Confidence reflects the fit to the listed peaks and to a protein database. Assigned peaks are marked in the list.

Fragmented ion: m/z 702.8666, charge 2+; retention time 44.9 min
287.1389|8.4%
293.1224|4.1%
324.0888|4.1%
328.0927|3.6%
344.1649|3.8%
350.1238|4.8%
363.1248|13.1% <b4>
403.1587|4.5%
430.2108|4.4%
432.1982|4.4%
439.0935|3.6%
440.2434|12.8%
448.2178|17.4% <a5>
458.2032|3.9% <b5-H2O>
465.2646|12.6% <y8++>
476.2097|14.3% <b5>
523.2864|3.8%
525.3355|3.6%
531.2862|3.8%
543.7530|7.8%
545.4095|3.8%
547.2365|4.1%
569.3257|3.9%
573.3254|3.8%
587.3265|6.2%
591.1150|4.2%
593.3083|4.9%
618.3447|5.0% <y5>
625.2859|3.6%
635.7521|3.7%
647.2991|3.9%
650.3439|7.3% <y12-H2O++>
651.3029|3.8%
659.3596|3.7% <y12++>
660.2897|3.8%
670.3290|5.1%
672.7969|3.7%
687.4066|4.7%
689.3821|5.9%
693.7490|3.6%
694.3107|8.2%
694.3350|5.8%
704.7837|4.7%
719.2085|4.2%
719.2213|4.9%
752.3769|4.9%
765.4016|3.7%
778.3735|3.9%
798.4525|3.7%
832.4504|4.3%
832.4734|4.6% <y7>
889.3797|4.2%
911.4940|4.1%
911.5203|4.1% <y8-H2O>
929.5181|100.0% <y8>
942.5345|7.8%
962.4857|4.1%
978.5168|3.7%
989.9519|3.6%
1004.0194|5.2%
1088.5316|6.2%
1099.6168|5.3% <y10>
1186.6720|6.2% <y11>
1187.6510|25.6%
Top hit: SMSGLPTLQETLK
How sure: 99%
Competing matches: -
Calculated monoisotopic mass: 1403.7330 Da
Precursor mass error: -10.2 ppm
Order taken from the database: T7-L8, Q9-K13

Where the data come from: The sample: organism: Macaca fascicularis; material: sperm. The protease here was trypsin. Data were collected on timsTOF Pro.